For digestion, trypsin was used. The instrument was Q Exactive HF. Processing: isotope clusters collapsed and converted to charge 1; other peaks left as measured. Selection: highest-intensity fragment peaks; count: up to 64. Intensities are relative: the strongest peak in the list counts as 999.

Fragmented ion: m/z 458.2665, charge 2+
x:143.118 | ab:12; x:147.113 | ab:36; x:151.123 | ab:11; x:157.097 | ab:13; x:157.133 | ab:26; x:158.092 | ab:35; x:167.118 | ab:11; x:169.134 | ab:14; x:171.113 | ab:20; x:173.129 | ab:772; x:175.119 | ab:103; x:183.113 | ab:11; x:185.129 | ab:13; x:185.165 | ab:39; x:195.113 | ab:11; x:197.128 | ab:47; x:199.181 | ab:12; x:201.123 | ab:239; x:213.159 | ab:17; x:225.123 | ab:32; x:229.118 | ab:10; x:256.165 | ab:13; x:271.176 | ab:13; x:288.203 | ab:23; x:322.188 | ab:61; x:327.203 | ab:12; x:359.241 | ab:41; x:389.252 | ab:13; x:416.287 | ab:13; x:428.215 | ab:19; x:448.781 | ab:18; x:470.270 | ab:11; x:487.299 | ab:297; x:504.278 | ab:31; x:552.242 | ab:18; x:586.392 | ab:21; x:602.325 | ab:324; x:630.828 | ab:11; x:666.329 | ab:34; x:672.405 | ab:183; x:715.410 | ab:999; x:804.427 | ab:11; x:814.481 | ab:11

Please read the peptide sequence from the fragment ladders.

The precursor has m/z 458.2665 and charge 2+, which gives a neutral mass of 914.518 Da.

y series from the C-terminal end, starting value H2O + H+ (19.018):
y1 175.119: +156.101 = R
y2 288.203: +113.084 = L/I
y3 359.241: +71.038 = A
y4 487.299: +128.058 = Q
y5 602.325: +115.026 = D
y6 715.410: +113.085 = L/I
y7 814.481: +99.071 = V
The last y ion falls 101.04 short of MH+, which corresponds to T

Record: peptide TVLDQALR, matched; mass 914.519 Da, calculated. These steps cannot tell L from I.

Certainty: 99%
Annotation: 175.119 = y1, 288.203 = y2, 359.241 = y3, 487.299 = y4, 602.325 = y5, 715.410 = y6, 814.481 = y7, 201.123 = b2, 158.092 = y1-17, 271.176 = y2-17, 470.270 = y4-17, 183.113 = b2-18, 173.129 = a2, 157.133 = int. AL-28, 185.129 = int. AL, 185.165 = int. VL-28, 213.159 = int. VL, 229.118 = int. LD, 428.215 = int. LDQA